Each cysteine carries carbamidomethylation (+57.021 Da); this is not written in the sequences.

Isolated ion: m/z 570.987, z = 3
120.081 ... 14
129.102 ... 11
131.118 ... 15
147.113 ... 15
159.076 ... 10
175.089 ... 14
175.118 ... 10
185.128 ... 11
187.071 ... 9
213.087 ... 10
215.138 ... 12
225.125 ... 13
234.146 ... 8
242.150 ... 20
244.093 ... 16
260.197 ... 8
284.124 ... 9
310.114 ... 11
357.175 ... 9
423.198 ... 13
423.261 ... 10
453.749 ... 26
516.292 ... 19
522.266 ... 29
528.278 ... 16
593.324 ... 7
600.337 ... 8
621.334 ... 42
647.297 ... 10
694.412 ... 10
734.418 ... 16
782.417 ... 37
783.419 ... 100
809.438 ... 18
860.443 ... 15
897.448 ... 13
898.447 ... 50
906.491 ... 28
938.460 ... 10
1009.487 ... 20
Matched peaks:
- y1, 147.113
- y2, 260.197
- y3, 423.261
- y6, 694.412
- y7, 809.438
- y8, 906.491
- y8++, 453.749
- b3, 310.114
- b4, 423.198
- b5, 522.266
- b6, 621.334
- b7, 734.418
- y1-H2O, 129.102
- int APD, 284.124
- int PDASIY, 647.297
Hits:
  GHDIVVLAPDASIYIK, probability 99%
PTMs: none
Calculated monoisotopic mass: 1709.9352 Da
Bonds covered: 11 of 15
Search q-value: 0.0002
Species: Bos taurus

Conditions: The specimen is from Bos taurus. Experimental condition: strain: Holstein; material: rumen epithelium. The protein sample was treated with trypsin for digestion. Spectra from Q Exactive HF, fragmentation method HCD.